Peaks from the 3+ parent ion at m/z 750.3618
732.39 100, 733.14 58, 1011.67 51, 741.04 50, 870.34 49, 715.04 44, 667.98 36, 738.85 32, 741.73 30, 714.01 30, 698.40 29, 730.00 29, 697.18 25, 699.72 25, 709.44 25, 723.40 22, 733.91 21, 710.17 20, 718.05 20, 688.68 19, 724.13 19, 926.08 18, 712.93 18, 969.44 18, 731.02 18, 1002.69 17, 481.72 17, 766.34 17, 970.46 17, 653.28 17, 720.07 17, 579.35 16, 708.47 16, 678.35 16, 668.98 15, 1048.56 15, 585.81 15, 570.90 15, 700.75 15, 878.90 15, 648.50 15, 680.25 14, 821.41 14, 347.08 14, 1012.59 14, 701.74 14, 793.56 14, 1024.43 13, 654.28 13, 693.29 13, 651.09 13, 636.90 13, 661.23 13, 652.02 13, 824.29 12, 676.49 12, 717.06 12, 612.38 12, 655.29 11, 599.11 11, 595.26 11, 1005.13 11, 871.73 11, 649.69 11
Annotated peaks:
y3 +TAR: 347.08
y13(2+): 741.04
y18(2+): 1011.67
b18(2+) or y18-H2O(2+): 1002.69
Proposed sequence: NLPSELDDISGWAEDLFTAR
Confidence in the match: toss-up, 60%
Could also be: another sequence or form (toss-up, 40%)
Measured neutral mass: 2248.064 Da

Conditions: The proteins underwent trypsin digestion. The peptide ions were fragmented by CID. Expect fragment mass errors of up to 0.5 m/z.